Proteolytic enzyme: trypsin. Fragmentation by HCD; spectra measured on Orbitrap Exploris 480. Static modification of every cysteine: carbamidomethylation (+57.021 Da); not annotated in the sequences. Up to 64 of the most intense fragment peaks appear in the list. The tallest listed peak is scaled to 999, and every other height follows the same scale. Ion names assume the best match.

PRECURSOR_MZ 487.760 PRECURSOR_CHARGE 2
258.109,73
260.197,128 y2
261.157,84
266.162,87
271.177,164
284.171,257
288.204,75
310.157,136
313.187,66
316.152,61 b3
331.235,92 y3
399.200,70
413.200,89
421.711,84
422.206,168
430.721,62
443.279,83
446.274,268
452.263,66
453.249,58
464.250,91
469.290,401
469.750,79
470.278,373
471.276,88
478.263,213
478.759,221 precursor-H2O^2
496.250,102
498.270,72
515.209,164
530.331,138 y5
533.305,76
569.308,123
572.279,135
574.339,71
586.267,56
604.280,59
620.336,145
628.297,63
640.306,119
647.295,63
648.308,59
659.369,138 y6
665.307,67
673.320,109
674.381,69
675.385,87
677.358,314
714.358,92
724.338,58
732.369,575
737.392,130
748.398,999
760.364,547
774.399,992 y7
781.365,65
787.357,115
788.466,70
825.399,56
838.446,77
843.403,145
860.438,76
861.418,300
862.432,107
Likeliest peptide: SLDEAQAIK
ID confidence: 99%
PTMs: none | Formula: C41H71N11O16 | Matched intensity: 17% | Cleavages seen: 5 of 8 | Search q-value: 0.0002